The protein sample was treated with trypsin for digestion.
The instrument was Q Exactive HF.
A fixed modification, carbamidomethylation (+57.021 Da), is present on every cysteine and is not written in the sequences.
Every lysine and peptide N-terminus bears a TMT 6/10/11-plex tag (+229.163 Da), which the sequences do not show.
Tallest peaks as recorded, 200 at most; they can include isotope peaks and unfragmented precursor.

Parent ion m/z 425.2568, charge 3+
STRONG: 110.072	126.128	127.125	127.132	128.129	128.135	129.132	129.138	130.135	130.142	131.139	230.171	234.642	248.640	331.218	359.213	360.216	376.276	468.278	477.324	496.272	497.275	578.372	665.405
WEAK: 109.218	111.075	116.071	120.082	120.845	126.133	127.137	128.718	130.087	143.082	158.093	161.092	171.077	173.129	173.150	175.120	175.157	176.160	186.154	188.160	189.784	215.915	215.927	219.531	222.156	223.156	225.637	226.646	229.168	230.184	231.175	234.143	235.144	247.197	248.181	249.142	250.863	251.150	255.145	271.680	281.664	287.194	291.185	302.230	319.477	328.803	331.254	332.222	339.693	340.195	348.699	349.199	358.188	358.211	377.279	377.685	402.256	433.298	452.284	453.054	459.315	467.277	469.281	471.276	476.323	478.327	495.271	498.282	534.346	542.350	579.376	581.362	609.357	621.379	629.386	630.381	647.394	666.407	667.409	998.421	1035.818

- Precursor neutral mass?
  In daltons, 1272.749, from (m/z − 1.00728) × 3.

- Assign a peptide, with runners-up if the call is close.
  EHISTTK 0.99

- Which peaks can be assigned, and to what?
  110.072: H immonium | 111.075: H immonium+i | 126.128: reporter ion | 126.133: reporter ion | 127.125: reporter ion | 127.132: reporter ion | 127.137: reporter ion | 128.129: reporter ion | 128.135: reporter ion | 129.132: reporter ion | 129.138: reporter ion | 130.135: reporter ion | 130.142: reporter ion | 131.139: reporter ion | 223.156: internal-HI-CO | 230.171: tag ion | 231.175: tag ion+i | 248.640: b2^2 | 249.142: b2^2+i | 251.150: internal-HI | 331.218: a1 | 332.222: a1+i | 339.693: b4-H2O^2 | 340.195: b4-H2O^2+i | 348.699: b4^2 | 349.199: b4^2+i | 359.213: b1 | 360.216: b1+i | 376.276: y1 | 377.279: y1+i | 459.315: y2-H2O | 468.278: a2 | 469.281: a2+i | 477.324: y2 | 478.327: y2+i | 496.272: b2 | 497.275: b2+i | 498.282: b2+2i | 578.372: y3 | 579.376: y3+i | 581.362: a3 | 609.357: b3 | 647.394: y4-H2O | 665.405: y4 | 666.407: y4+i | 667.409: y4+2i